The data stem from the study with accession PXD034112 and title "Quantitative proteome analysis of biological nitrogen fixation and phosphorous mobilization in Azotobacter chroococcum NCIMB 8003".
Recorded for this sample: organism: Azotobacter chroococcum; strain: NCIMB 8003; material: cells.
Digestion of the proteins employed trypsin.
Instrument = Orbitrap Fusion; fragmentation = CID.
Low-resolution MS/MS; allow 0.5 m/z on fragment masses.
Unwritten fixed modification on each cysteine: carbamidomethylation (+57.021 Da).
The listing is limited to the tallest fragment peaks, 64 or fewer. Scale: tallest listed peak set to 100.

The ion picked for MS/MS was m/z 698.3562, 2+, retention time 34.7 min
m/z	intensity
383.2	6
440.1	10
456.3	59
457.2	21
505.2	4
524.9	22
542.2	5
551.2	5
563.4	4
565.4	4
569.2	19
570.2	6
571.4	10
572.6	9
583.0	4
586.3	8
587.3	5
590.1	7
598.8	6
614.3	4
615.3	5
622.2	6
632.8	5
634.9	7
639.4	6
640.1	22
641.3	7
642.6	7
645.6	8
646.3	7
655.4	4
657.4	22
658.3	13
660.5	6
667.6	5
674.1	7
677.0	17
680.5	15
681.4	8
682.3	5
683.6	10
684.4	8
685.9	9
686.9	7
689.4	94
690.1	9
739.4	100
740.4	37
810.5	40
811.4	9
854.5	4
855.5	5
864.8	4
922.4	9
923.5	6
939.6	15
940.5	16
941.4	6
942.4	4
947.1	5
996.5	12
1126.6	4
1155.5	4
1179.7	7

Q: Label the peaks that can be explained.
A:
y4: 456.3
y5: 571.4
y7: 739.4
y8: 810.5
y9: 939.6
y10: 996.5
y11^2+: 563.4
y12^2+: 598.8
b5: 457.2
b6: 586.3
b7: 657.4
b10: 940.5
y12-NH3: 1179.7
b4-NH3: 383.2
b5-NH3: 440.1
b6-NH3: 569.2
b7-H2O: 639.4
b10-H2O: 922.4
prec-H2O^2+: 689.4
b6-NH3 isotope: 570.2
y7 isotope: 740.4
y8 isotope: 811.4
b10 isotope: 941.4

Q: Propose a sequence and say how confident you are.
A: QAAEGEAPADPALR (confidence 99%)

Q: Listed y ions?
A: y4, y5, y7, y8, y9, y10, y11 and y12.

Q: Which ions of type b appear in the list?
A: b5, b6, b7 and b10.

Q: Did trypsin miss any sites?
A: Missed sites: 0.